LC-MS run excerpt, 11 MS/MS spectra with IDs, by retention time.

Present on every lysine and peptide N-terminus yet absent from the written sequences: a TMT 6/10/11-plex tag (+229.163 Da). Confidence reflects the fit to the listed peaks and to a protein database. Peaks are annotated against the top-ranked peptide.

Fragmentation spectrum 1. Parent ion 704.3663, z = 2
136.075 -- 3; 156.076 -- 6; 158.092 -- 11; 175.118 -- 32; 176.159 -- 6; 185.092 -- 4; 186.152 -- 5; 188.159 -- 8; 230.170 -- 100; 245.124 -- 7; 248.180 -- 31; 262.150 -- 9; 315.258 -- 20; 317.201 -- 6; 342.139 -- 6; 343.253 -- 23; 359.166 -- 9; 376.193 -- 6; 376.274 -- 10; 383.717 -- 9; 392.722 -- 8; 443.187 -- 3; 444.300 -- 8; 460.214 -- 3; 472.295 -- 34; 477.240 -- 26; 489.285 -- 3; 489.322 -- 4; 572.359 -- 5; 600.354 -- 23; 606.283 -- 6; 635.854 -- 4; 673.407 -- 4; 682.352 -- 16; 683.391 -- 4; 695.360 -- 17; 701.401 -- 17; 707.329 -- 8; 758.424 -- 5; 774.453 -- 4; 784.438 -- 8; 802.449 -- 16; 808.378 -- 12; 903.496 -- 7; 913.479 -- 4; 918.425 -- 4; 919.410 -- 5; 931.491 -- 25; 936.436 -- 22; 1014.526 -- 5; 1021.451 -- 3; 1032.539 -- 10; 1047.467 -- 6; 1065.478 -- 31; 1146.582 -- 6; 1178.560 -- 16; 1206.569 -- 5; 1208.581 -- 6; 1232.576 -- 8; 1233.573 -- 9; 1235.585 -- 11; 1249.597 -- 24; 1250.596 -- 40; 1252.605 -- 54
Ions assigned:
175.118: y1
262.150: y2
376.193: y3
477.240: y4
606.283: y5
707.329: y6
808.378: y7
936.436: y8
1065.478: y9
343.253: b1
472.295: b2
600.354: b3
701.401: b4
802.449: b5
931.491: b6
1032.539: b7
1146.582: b8
158.092: y1-NH3
245.124: y2-NH3
359.166: y3-NH3
460.214: y4-NH3
918.425: y8-H2O
919.410: y8-NH3
1047.467: y9-H2O
683.391: b4-H2O
784.438: b5-H2O
913.479: b6-H2O
1014.526: b7-H2O
315.258: a1
444.300: a2
572.359: a3
673.407: a4
774.453: a5
903.496: a6
695.360: p-H2O++
230.170: whole tag
Sequence: LEQTTETNSR
Match probability: 0.99
Could also be: n/a
Mods: only the fixed ones | Theoretical neutral mass: 1406.7204 Da | Share of listed intensity explained: 63% | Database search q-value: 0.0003 | Taxon: Drosophila melanogaster | Order taken from the database: none

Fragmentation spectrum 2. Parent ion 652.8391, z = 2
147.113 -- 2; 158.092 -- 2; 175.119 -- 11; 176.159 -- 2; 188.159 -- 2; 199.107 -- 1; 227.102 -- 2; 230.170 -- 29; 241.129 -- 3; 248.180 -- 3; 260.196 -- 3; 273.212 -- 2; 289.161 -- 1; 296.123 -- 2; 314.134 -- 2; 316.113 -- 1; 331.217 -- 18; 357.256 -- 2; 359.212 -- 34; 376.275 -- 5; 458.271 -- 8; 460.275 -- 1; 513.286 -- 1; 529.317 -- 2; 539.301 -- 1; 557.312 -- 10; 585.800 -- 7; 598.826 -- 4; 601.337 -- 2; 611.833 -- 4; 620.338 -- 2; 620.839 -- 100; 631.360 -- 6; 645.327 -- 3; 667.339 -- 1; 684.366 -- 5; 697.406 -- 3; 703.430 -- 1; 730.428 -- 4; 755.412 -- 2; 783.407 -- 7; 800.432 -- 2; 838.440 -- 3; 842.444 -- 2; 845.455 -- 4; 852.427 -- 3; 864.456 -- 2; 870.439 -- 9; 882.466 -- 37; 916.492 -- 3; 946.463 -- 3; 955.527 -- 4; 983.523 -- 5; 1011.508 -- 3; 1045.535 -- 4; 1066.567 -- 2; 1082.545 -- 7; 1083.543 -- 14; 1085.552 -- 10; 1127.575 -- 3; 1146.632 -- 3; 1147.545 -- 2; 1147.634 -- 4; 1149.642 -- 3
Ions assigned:
175.119: y1
946.463: y8
359.212: b1
557.312: b3
783.407: b5
870.439: b6
983.523: b7
158.092: y1-NH3
458.271: y4-CH4SO
684.366: y6-CH4SO
882.466: y8-CH4SO
539.301: b3-H2O
852.427: b6-H2O
331.217: a1
529.317: a3
755.412: a5
842.444: a6
955.527: a7
620.839: p-CH4SO++
296.123: int PES-H2O
314.134: int PES
230.170: whole tag
Sequence: EPTPESLM(+15.99)R
Match probability: 0.99
Could also be: n/a
Mods: oxidation on M8 | Theoretical neutral mass: 1303.6645 Da | Share of listed intensity explained: 68% | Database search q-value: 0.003 | Taxon: Drosophila melanogaster | Order taken from the database: P2-T3, P4-E5

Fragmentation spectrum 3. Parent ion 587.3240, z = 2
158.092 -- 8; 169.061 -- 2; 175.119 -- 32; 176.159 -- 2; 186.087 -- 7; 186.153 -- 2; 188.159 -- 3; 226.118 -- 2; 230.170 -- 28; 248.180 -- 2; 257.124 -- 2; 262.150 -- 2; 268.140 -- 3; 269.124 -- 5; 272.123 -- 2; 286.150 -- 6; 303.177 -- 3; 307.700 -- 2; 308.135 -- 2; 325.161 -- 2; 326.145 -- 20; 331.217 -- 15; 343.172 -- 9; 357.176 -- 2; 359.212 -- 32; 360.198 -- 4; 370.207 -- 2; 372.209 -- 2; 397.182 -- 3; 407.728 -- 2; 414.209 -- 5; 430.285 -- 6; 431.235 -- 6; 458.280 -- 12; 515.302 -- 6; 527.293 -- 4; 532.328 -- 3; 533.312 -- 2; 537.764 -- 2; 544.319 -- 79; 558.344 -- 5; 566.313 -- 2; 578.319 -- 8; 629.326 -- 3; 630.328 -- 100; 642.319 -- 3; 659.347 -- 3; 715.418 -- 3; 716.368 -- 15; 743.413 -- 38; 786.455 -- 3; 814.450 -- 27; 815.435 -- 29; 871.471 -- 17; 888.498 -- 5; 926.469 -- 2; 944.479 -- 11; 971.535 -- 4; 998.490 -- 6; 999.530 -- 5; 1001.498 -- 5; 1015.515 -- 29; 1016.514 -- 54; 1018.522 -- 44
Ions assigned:
175.119: y1
303.177: y2
360.198: y3
431.235: y4
544.319: y5
659.347: y6
716.368: y7
815.435: y8
359.212: b1
458.280: b2
515.302: b3
630.328: b4
743.413: b5
814.450: b6
871.471: b7
999.530: b8
158.092: y1-NH3
286.150: y2-NH3
343.172: y3-NH3
414.209: y4-NH3
527.293: y5-NH3
642.319: y6-NH3
331.217: a1
430.285: a2
715.418: a5
786.455: a6
971.535: a8
578.319: p-H2O++
186.087: int GQ
257.124: int AGQ
272.123: int VGD
357.176: int GDLA
370.207: int LAGQ
230.170: whole tag
Sequence: EVGDLAGQR
Match probability: 0.99
Could also be: n/a
Mods: only the fixed ones | Theoretical neutral mass: 1172.6352 Da | Share of listed intensity explained: 70% | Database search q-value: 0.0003 | Order taken from the database: none

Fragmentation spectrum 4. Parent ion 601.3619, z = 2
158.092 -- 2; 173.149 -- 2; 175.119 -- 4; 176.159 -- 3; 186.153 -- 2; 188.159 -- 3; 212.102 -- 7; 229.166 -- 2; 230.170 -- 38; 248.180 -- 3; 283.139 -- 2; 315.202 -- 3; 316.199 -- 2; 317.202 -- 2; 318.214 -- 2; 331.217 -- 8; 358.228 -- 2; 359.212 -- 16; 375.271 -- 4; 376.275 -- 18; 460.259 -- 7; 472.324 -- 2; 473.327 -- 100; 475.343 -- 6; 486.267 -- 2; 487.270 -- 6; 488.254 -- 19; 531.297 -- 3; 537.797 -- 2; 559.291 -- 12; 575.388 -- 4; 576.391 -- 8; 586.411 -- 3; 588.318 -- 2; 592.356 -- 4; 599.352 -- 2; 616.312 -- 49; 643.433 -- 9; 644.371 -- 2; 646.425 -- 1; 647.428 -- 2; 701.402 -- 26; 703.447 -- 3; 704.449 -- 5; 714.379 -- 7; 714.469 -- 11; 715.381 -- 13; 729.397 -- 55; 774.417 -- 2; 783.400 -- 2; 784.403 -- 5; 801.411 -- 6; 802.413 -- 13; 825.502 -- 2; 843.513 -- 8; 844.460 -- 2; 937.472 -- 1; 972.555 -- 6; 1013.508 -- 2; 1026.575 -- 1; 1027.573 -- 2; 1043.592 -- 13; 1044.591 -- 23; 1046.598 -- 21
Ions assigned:
376.275: y1
473.327: y2
586.411: y3
643.433: y4
714.469: y5
843.513: y6
359.212: b1
488.254: b2
559.291: b3
616.312: b4
729.397: b5
825.502: y6-H2O
331.217: a1
460.259: a2
531.297: a3
588.318: a4
701.402: a5
592.356: p-H2O++
230.170: whole tag
Sequence: EEAGIPK
Match probability: 0.99
Could also be: n/a
Mods: only the fixed ones | Theoretical neutral mass: 1200.7120 Da | Share of listed intensity explained: 65% | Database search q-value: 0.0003 | Taxon: Drosophila melanogaster | Order taken from the database: none

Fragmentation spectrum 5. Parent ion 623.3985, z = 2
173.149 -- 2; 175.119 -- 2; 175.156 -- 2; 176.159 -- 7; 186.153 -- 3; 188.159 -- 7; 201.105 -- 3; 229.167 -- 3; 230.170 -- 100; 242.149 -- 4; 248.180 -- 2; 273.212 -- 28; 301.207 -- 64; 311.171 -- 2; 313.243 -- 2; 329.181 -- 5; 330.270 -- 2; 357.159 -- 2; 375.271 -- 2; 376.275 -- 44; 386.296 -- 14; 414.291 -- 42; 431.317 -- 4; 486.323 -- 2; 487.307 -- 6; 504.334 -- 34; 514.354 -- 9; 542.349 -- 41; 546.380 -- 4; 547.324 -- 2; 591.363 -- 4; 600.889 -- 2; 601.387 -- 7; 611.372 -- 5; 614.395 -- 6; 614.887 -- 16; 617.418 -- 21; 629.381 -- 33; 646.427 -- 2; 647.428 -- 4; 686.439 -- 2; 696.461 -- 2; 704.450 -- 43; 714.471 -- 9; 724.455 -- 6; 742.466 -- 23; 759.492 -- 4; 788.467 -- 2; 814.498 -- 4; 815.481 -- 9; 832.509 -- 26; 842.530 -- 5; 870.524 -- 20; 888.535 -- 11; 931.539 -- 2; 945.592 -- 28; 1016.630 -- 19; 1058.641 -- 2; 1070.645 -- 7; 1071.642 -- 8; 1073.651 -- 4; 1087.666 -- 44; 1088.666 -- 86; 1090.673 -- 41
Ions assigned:
376.275: y1
504.334: y2
617.418: y3
704.450: y4
832.509: y5
945.592: y6
301.207: b1
414.291: b2
542.349: b3
629.381: b4
742.466: b5
870.524: b6
486.323: y2-H2O
487.307: y2-NH3
686.439: y4-H2O
814.498: y5-H2O
815.481: y5-NH3
611.372: b4-H2O
724.455: b5-H2O
273.212: a1
386.296: a2
514.354: a3
601.387: a4
714.471: a5
842.530: a6
614.395: p-H2O++
614.887: p-NH3++
242.149: int LQ
311.171: int LQS-H2O
329.181: int LQS
230.170: whole tag
Sequence: ALQSLQK
Match probability: 0.99
Could also be: n/a
Mods: only the fixed ones | Theoretical neutral mass: 1244.7858 Da | Share of listed intensity explained: 69% | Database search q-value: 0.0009 | Taxon: Drosophila melanogaster | Order taken from the database: none

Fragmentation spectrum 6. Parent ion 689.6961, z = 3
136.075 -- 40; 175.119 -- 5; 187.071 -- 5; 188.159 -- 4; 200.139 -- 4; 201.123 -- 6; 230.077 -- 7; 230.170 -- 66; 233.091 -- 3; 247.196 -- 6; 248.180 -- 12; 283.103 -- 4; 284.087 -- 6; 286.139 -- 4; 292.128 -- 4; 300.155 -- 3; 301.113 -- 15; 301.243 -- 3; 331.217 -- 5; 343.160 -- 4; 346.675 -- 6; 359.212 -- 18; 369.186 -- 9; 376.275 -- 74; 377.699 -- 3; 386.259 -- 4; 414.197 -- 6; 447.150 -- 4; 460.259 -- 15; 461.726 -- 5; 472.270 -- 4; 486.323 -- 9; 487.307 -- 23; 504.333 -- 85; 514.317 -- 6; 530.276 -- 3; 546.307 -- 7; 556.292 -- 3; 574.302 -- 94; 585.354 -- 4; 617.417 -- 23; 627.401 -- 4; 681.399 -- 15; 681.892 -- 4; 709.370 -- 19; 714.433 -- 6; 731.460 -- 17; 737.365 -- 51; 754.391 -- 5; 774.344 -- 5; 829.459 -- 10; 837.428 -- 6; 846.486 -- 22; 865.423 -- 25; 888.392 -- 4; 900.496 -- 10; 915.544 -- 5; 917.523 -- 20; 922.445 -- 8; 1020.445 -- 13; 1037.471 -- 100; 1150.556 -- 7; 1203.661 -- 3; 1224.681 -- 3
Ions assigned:
376.275: y1
504.333: y2
617.417: y3
731.460: y4
846.486: y5
917.523: y6
359.212: b1
460.259: b2
574.302: b3
737.365: b4
865.423: b5
922.445: b6
1037.471: b7
1150.556: b8
486.323: y2-H2O
487.307: y2-NH3
714.433: y4-NH3
829.459: y5-NH3
900.496: y6-NH3
556.292: b3-H2O
1020.445: b7-NH3
331.217: a1
546.307: a3
709.370: a4
837.428: a5
187.071: int AD
230.077: int DN
286.139: int GDI
292.128: int YQ
300.155: int DIA
301.113: int QGD
343.160: int DNL
414.197: int QGDI
136.075: imm(Y)
230.170: whole tag
Sequence: ETNYQGDIADNLQK
Match probability: 0.99
Could also be: n/a
Mods: only the fixed ones | Theoretical neutral mass: 2066.0686 Da | Share of listed intensity explained: 85% | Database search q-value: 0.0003 | Taxon: Drosophila melanogaster | Order taken from the database: none

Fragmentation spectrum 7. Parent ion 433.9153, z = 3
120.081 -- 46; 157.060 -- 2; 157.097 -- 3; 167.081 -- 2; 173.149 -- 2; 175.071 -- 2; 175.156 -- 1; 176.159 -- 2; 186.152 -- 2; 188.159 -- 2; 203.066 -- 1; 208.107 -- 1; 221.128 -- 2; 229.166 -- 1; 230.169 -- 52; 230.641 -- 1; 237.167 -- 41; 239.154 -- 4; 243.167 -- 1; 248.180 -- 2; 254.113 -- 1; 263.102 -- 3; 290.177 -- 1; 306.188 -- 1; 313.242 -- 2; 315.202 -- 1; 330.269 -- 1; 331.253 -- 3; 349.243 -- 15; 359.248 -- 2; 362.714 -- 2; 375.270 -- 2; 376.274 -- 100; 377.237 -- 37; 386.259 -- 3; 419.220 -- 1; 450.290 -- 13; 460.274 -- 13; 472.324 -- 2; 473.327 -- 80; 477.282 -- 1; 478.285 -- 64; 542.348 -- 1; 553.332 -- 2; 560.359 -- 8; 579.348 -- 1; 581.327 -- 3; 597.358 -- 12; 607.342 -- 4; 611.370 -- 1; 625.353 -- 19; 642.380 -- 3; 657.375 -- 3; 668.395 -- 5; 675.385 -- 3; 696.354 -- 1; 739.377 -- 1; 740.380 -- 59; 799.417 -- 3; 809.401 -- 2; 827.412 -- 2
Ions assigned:
376.274: y1
473.327: y2
237.167: y2++
560.359: y3
675.385: y4
377.237: b1
478.285: b2
625.353: b3
740.380: b4
827.412: b5
359.248: y1-NH3
542.348: y3-H2O
657.375: y4-H2O
460.274: b2-H2O
607.342: b3-H2O
809.401: b5-H2O
349.243: a1
450.290: a2
597.358: a3
799.417: a5
175.071: int DS-CO
203.066: int DS
263.102: int FD
120.081: imm(F)
230.169: whole tag
Sequence: FTFDSPK
Match probability: 0.99
Could also be: n/a
Mods: only the fixed ones | Theoretical neutral mass: 1298.7276 Da | Share of listed intensity explained: 90% | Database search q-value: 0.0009 | Taxon: Drosophila melanogaster | Order taken from the database: none

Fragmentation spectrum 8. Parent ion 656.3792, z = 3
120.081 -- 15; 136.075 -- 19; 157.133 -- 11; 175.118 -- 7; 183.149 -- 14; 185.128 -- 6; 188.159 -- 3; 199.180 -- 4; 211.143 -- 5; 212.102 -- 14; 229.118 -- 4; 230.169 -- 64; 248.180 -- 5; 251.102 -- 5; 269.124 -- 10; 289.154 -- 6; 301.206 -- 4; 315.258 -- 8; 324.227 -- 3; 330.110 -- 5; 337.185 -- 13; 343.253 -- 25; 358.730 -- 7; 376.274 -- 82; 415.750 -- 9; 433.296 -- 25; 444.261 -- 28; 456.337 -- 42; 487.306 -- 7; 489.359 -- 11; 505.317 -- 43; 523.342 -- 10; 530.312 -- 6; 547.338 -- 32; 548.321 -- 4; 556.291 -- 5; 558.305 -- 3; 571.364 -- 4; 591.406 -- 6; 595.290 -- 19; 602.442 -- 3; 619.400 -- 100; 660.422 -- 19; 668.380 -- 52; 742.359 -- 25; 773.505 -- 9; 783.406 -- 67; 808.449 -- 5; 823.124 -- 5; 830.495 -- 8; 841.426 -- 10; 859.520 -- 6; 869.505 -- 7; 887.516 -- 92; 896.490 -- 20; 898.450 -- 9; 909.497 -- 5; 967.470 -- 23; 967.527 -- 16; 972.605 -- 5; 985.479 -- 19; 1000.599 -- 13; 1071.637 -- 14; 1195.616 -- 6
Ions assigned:
376.274: y1
505.317: y2
668.380: y3
783.406: y4
896.490: y5
967.527: y6
343.253: b1
456.337: b2
619.400: b3
830.495: b5
887.516: b6
1000.599: b7
1071.637: b8
487.306: y2-H2O
869.505: b6-H2O
315.258: a1
591.406: a3
859.520: a6
972.605: a7
157.133: int LA-CO
185.128: int LA
212.102: int PN
229.118: int ID
269.124: int PNG
136.075: imm(Y)
230.169: whole tag
Sequence: LIYPNGLAIDYEK
Match probability: 0.99
Could also be: n/a
Mods: only the fixed ones | Theoretical neutral mass: 1966.1181 Da | Share of listed intensity explained: 66% | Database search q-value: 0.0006 | Taxon: Drosophila melanogaster | Order taken from the database: P4-N5

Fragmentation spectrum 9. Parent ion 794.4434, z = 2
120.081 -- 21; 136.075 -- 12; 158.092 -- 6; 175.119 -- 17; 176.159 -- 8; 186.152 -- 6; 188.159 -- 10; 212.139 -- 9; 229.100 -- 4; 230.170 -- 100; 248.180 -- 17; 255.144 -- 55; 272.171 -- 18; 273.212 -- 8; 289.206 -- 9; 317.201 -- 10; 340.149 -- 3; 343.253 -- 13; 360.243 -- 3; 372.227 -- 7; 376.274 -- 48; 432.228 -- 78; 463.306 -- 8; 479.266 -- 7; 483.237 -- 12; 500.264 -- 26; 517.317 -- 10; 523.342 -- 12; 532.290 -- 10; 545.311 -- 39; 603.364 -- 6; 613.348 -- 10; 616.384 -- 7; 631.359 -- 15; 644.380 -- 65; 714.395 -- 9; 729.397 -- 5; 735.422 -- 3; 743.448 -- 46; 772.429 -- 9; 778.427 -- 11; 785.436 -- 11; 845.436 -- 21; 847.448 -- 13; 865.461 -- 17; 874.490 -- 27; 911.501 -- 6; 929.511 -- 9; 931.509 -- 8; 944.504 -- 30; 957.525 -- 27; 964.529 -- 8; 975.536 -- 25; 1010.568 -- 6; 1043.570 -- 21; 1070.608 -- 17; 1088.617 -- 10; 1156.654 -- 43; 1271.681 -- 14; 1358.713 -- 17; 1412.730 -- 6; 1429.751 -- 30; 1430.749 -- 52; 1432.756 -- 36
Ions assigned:
175.119: y1
272.171: y2
500.264: y4
613.348: y5
714.395: y6
845.436: y7
944.504: y8
1043.570: y9
1156.654: y10
1271.681: y11
317.201: b1
432.228: b2
545.311: b3
644.380: b4
743.448: b5
874.490: b6
975.536: b7
1088.617: b8
158.092: y1-NH3
255.144: y2-NH3
483.237: y4-NH3
957.525: b7-H2O
1070.608: b8-H2O
289.206: a1
517.317: a3
616.384: a4
785.436: p-H2O++
229.100: int PM
230.170: whole tag
Sequence: SDLVVMTLPMPR
Match probability: 0.99
Could also be: n/a
Mods: only the fixed ones | Theoretical neutral mass: 1586.8727 Da | Share of listed intensity explained: 63% | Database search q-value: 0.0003 | Taxon: Drosophila melanogaster | Order taken from the database: P9-M10

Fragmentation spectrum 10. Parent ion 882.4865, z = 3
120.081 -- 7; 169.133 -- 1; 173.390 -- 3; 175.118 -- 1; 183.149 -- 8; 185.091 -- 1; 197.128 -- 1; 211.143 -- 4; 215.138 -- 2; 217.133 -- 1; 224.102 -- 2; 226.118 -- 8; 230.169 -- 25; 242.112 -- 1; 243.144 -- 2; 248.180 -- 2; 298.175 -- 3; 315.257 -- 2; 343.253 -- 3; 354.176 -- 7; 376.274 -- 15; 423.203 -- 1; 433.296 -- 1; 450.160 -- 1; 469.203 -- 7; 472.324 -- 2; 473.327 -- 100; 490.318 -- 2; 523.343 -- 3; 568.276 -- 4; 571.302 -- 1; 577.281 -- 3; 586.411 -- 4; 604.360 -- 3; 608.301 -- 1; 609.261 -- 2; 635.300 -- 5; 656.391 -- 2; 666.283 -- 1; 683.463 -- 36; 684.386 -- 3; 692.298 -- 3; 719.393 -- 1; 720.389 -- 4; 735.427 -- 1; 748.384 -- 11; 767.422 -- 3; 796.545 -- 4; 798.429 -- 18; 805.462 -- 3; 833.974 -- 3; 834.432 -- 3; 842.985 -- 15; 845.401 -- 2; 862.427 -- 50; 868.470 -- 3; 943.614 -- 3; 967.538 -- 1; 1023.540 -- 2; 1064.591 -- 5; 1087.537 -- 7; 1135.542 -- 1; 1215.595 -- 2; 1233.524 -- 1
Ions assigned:
376.274: y1
473.327: y2
586.411: y3
683.463: y4
796.545: y5
943.614: y6
635.300: b4
748.384: b5
862.427: b6
1087.537: b8
1215.595: b9
571.302: b4-CH4SO
684.386: b5-CH4SO
798.429: b6-CH4SO
845.401: b6-NH3
1023.540: b8-CH4SO
720.389: a5
834.432: a6
183.149: int IP-CO
197.128: int TL-H2O
211.143: int IP
215.138: int TL
226.118: int PQ
354.176: int PQQ
469.203: int PQQD
120.081: imm(F)
230.169: whole tag
Sequence: SGM(+15.99)NLNPQQDGTTLFIPIPK
Match probability: 0.99
Could also be: n/a
Mods: oxidation on M3 | Theoretical neutral mass: 2644.4300 Da | Share of listed intensity explained: 79% | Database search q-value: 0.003 | Taxon: Drosophila melanogaster | Order taken from the database: S1-N4, P7-Q8, D10-L14

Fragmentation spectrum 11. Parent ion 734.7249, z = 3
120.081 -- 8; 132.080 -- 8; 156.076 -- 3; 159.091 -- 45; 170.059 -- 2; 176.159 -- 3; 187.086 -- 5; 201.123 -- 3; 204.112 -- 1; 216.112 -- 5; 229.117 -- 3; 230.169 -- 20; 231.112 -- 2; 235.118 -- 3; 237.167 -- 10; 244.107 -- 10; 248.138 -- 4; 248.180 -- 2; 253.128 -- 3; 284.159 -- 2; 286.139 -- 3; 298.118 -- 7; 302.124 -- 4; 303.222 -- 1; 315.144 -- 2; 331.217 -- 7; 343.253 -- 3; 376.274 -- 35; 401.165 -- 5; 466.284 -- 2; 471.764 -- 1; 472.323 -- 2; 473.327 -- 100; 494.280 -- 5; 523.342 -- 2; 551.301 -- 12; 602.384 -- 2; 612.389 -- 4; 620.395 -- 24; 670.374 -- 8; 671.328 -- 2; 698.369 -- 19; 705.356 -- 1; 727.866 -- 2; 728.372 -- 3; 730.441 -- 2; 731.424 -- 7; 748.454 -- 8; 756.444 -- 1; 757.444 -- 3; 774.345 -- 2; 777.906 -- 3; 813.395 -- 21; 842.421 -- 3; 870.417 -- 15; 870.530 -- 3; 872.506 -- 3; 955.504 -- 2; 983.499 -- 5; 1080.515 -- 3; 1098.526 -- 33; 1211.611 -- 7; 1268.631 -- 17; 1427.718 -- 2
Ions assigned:
376.274: y1
473.327: y2
237.167: y2++
620.395: y3
748.454: y4
331.217: b1
494.280: b2
551.301: b3
698.369: b4
813.395: b5
870.417: b6
983.499: b7
1098.526: b8
1211.611: b9
1268.631: b10
602.384: y3-H2O
730.441: y4-H2O
731.424: y4-NH3
1080.515: b8-H2O
303.222: a1
466.284: a2
670.374: a4
842.421: a6
955.504: a7
201.123: int LD-CO
216.112: int GW-CO
229.117: int LD
244.107: int GW
286.139: int DGL
315.144: int WQ
401.165: int DGLD
120.081: imm(F)
159.091: imm(W)
230.169: whole tag
Sequence: TYGFDGLDLGWQFPK
Match probability: 0.95
Could also be: n/a
Mods: only the fixed ones | Theoretical neutral mass: 2201.1563 Da | Share of listed intensity explained: 84% | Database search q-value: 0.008 | Order taken from the database: none

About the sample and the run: The sample was taken from Drosophila melanogaster. The sample: run type: fraction series; strain: w1118; material: thorax (skeletal muscle), male; mixed conditions: age 1 week and 8 weeks; fraction: 4. Proteins were digested with trypsin. The spectra come from Orbitrap Fusion, and fragmentation was by HCD.